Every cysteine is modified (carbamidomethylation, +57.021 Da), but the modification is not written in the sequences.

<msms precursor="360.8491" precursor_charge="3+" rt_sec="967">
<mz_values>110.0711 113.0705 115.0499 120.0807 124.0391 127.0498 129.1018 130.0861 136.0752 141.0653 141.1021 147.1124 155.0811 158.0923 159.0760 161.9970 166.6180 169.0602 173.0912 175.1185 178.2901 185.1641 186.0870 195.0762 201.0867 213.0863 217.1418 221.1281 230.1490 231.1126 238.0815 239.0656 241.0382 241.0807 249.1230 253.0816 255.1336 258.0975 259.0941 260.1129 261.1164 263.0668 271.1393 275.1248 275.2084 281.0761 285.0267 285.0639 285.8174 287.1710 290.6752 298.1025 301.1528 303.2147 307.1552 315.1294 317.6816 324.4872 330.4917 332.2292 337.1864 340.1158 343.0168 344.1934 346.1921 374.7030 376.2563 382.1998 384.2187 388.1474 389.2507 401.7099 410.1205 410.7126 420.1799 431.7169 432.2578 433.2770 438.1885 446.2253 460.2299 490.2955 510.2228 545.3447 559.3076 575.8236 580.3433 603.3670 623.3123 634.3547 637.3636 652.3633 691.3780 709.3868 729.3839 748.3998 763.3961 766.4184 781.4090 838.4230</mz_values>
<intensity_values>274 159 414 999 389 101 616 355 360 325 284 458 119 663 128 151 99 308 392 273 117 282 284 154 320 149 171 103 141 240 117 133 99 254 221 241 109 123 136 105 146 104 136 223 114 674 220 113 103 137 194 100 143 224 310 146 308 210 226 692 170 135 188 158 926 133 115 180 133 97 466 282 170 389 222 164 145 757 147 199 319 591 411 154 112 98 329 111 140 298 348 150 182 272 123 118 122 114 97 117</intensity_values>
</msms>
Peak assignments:
- 120.0807: immonium F
- 129.1018: y1-H2O
- 130.0861: y1-NH3
- 147.1124: y1
- 158.0923: a2
- 169.0602: b2-NH3
- 186.0870: b2
- 298.1025: b3-NH3
- 315.1294: b3
- 374.7030: y5-H2O++
- 389.2507: y2
- 490.2955: y3
- 637.3636: y4
- 748.3998: y5-H2O
Best hit: NAEEFTK(gg)K
ID confidence: 0.99
Alternative assignments: nothing close
Formula: C46H73N13O17; Calculated mass: 1079.5247 Da; Protein: Ubiquitin-conjugating enzyme E2 L3 (Ube2l3, P68037); Location: 139-146; Measured neutral mass: 1079.525 Da

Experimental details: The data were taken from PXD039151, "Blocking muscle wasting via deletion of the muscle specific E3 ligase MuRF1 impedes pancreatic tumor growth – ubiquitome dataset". Taxonomy: Mus musculus. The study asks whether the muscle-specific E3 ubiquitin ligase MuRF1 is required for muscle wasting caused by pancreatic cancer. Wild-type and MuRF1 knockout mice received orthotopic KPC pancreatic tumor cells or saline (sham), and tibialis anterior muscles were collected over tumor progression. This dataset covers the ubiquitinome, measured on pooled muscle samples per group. Sample details: material: tibialis anterior muscle (pooled); extract: diGly (K-ε-GG) ubiquitin remnant peptide enrichment. Digestion enzyme: trypsin. Fragmentation by HCD; spectra measured on Orbitrap Fusion Lumos.